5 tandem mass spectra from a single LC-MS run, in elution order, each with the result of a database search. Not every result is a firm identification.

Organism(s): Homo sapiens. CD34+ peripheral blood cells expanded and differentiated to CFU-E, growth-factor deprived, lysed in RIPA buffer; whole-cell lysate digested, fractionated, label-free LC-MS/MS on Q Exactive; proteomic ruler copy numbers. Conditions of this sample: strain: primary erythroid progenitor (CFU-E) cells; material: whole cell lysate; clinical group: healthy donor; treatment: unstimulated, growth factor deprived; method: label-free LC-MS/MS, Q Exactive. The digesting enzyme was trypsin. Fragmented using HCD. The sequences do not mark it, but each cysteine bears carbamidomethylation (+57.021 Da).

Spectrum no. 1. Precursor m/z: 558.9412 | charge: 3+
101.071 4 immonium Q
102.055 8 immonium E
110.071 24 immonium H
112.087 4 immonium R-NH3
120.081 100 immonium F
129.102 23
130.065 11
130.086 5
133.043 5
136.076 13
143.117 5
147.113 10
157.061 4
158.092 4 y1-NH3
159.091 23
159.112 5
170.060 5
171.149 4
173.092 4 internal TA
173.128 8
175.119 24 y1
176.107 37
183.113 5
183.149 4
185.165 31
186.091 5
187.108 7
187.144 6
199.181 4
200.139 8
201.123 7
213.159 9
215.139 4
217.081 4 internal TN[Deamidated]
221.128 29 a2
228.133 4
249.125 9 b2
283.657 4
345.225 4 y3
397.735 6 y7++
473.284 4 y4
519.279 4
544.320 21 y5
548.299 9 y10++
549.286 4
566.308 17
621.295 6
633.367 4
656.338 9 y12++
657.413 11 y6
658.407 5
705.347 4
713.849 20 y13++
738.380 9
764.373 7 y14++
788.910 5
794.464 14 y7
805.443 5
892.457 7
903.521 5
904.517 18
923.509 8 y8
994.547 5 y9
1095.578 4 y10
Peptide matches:
1) FTN[Deamidated]SETAEHIAQGLR	99%
Modified residues: deamidation on N3; Matched intensity: 49%; Cleavages seen: 12 of 14

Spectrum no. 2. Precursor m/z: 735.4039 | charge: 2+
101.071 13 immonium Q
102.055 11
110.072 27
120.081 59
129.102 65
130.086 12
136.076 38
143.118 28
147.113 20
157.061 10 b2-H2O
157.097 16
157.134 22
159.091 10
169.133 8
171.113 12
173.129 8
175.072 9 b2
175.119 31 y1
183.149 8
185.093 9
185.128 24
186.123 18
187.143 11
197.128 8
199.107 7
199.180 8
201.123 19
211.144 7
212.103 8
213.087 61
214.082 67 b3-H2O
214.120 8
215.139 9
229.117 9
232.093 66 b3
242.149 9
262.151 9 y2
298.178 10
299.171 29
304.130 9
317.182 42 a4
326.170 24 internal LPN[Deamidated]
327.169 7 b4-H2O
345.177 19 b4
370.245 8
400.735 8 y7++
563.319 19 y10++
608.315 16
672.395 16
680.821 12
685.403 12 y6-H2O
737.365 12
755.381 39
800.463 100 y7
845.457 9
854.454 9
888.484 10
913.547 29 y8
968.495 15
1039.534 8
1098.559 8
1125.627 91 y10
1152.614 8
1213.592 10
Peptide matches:
1) SSGLPN[Deamidated]IPVQTISR	99%
Modified residues: deamidation on N6; Matched intensity: 41%; Cleavages seen: 7 of 13

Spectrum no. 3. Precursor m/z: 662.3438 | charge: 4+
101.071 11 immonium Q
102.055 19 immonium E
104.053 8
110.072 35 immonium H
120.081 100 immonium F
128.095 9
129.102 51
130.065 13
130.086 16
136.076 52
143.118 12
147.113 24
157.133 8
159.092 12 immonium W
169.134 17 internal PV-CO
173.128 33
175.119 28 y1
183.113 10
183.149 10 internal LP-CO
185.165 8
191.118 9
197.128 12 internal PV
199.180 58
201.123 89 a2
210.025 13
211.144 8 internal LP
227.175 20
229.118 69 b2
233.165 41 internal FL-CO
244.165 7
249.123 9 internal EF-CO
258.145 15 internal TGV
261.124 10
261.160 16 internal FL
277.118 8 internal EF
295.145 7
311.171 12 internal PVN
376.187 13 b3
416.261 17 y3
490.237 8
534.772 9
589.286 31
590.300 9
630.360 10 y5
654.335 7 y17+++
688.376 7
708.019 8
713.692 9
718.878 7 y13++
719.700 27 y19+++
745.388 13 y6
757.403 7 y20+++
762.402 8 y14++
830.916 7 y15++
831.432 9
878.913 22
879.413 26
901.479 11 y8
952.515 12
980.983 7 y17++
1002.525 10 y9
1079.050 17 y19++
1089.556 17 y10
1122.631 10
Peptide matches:
1) VEFLPVNWHSPLHSTGVDVDLQR at M+1	90%
Modified residues: none; Matched intensity: 57%; Cleavages seen: 14 of 22

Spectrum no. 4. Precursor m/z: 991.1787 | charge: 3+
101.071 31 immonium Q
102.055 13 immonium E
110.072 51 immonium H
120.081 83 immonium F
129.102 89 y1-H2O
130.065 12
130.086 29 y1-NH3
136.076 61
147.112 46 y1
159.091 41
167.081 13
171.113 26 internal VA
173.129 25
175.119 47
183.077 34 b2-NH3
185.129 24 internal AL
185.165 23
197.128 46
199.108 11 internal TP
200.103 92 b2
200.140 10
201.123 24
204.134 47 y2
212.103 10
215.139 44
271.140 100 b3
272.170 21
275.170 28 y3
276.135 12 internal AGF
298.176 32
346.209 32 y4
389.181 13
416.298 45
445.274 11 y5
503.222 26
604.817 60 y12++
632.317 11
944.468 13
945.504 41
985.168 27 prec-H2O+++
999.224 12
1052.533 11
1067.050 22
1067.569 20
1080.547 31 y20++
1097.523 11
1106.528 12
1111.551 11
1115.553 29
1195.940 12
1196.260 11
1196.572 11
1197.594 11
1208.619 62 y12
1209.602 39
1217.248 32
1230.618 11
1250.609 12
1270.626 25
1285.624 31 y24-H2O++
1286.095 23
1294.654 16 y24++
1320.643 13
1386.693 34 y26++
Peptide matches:
1) AQALEDLAGFKELFQ[Deamidated]TPGHTEELVAAGK	75%
2) AQALEDLAGFKELFQTPGHTEELVAAGK at M+1	15%
The 1 Da shift has two readings: isotope or deamidation.

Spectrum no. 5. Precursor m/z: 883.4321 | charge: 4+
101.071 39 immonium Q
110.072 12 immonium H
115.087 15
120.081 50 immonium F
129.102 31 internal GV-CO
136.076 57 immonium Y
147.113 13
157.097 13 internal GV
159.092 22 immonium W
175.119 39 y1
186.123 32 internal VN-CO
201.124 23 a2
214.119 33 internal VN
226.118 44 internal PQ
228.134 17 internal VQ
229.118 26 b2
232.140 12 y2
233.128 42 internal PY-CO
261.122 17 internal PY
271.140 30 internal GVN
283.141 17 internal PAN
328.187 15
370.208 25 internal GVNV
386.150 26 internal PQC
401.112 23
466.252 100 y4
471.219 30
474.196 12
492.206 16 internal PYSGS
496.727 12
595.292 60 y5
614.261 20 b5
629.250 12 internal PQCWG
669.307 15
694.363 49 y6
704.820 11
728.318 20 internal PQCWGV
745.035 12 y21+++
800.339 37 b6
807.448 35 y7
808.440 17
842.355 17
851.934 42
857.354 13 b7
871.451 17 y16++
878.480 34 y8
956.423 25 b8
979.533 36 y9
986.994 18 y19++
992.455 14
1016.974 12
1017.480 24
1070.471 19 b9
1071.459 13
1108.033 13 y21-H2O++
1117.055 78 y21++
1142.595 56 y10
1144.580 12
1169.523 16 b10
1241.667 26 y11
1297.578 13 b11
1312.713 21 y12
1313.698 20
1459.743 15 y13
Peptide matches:
1) LDPQCWGVNVQPYSGSPANFAVYTALVEPHGR at M+1	90%
Modified residues: only the fixed ones; Matched intensity: 81%; Cleavages seen: 22 of 31